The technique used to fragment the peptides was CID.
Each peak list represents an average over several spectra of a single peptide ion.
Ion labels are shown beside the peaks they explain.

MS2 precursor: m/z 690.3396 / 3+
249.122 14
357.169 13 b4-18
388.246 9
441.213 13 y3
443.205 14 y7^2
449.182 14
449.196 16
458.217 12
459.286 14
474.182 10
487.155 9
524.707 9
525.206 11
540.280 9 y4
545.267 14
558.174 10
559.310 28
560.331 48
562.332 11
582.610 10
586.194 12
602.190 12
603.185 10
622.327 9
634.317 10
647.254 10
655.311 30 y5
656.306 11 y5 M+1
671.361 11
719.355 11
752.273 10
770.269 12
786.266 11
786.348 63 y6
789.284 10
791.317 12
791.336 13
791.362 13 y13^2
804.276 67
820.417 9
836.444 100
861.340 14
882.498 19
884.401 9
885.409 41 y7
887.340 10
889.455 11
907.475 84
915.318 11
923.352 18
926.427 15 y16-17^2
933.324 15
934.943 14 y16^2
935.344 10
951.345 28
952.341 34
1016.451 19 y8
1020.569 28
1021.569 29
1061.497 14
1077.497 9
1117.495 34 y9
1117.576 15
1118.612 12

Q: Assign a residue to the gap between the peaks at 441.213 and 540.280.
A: That is a gap of 99.067, so it matches valine (V) (residue mass 99.068).

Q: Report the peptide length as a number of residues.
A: It contains 18 residues.

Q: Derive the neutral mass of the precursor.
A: Subtract 1.00728 from the m/z and multiply the result by 3: 2067.997 Da.

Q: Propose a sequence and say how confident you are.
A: SLSSLTSLYTMVMDVHER
Match confidence: 0.99

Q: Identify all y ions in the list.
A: y3, y4, y5, y6, y7, y8, y9, y13 and y16.

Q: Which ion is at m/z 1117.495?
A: m/z 1117.495 corresponds to y9, i.e. the last 9 residues (TMVMDVHER), charge 1+.